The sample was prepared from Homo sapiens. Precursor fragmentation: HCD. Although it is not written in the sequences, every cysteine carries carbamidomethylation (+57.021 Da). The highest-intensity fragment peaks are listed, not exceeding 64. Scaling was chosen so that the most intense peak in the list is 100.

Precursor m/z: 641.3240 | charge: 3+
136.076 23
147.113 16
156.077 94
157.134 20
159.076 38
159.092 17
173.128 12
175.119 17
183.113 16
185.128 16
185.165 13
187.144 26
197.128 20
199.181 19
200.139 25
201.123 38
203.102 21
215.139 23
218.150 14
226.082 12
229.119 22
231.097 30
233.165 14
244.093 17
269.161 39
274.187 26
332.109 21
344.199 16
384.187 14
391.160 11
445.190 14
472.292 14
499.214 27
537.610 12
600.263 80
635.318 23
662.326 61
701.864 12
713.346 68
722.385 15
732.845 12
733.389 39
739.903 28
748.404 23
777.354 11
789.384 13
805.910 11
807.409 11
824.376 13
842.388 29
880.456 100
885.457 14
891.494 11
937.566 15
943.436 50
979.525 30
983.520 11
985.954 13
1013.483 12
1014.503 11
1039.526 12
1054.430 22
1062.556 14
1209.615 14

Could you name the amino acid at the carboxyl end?
Histidine, i.e. H.

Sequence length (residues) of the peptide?
Peptide length = 17 residues.

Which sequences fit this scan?
SASYKPVFVTEITDDLH (confident)

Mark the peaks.
imm Y	136.076
y1+	156.077
b2+	159.076
internal VT-CO	173.128
internal VT-H2O	183.113
internal IT-CO	187.144
internal PV	197.128
internal VT	201.123
internal TE-CO	203.102
internal IT	215.139
internal DL	229.119
internal TE	231.097
y2+	269.161
internal TDD	332.109
internal PVF	344.199
y3+	384.187
b4-H2O+	391.160
internal ITDD	445.190
internal KPVF	472.292
y4+	499.214
y5+	600.263
parent-H2O+++	635.318
y6+	713.346
b7+	733.389
y7-H2O+	824.376
y7+	842.388
b8+	880.456
y8+	943.436
b9+	979.525
b10-H2O+	1062.556
b11+	1209.615